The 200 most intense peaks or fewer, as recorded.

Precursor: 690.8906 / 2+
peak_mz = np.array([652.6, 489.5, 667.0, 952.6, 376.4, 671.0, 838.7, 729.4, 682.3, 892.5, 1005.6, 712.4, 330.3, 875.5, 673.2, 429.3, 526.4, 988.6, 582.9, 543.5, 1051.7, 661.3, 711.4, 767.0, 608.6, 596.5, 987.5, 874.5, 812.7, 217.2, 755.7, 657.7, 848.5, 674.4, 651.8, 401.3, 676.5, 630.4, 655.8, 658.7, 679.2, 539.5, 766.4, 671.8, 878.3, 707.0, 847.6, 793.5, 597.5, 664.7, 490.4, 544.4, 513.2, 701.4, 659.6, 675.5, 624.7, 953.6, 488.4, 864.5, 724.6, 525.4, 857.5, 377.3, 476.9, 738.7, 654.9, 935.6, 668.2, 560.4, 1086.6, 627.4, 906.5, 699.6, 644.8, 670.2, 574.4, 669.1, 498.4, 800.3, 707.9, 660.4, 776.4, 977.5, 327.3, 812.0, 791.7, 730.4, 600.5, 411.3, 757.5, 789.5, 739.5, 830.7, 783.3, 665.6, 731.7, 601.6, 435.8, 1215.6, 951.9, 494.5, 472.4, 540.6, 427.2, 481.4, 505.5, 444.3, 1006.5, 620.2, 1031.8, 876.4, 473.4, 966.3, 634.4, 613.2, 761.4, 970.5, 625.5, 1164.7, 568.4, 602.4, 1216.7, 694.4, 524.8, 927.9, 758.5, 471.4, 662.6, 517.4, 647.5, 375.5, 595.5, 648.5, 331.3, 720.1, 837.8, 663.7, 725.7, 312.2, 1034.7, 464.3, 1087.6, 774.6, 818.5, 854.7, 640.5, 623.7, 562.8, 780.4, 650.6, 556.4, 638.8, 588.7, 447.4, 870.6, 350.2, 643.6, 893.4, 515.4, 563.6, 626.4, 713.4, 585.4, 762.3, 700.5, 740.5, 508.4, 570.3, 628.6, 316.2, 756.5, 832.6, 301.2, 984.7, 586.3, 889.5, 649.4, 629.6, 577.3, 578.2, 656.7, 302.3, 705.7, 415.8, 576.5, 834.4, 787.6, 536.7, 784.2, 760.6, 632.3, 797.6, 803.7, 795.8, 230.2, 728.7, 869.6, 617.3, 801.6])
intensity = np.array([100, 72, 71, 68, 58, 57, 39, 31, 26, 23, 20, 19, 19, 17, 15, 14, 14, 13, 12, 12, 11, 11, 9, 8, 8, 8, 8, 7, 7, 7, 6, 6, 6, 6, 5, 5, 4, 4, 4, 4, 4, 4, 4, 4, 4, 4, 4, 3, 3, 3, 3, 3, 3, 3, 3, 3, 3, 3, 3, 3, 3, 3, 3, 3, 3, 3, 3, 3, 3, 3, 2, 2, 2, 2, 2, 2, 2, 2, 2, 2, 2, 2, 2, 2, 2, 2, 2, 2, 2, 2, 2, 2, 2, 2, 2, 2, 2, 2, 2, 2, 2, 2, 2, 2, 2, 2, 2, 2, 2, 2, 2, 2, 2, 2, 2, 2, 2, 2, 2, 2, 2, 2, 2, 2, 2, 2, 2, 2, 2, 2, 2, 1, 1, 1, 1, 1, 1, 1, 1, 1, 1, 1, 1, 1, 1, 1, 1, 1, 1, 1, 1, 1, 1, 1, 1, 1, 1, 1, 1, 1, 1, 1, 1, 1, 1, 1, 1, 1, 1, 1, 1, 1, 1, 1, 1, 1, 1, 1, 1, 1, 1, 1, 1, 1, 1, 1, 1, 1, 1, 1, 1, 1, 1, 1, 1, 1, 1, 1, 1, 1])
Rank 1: SELVNWYLK[+229.1629]
Confidence in the match: almost certain
Close rivals: -
Elemental formula: C63[13C]4H102N13[15N]O17
Precursor error: +1.1 ppm
Intensity explained: 57%
Observed mass: 1379.767 Da
Ion assignments:
ion	m/z
y3	652.6
y2	489.5
y5	952.6
y1	376.4
y4	838.7
b6	729.4
prec-H2O++	682.3
b7	892.5
b8	1005.6
b6-NH3	712.4
b3	330.3
b7-NH3	875.5
b4	429.3
b5-NH3 or y6++	526.4
b8-NH3	988.6
y7++	582.9
b5	543.5
y6	1051.7
b6-H2O	711.4
b8-H2O	987.5
b7-H2O	874.5
b2	217.2
a4	401.3
y2 13C	490.4
b5 13C	544.4
a6	701.4
y5 13C	953.6
a7	864.5
b5-H2O	525.4
y1 13C	377.3
y5-NH3	935.6
a8	977.5
b6 13C	730.4
b4-H2O	411.3
b8 13C	1006.5
b7-NH3 13C	876.4
b7 13C	893.4
b6-NH3 13C	713.4

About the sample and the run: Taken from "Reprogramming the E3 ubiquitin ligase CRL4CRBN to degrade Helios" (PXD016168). Organism of origin: Homo sapiens. Experimental condition: run type: fraction series; strain: Jurkat; material: cells; health: T-cell acute lymphoblastic leukemia cell line; time: 4 hours; tmt channels: vehicle (DMSO) x3, ALV1 1 µM, ALV2 1 µM; fraction: 15. Digested with trypsin. These are CID spectra acquired on Orbitrap Fusion Lumos. Fragment m/z values are accurate only to about 0.5.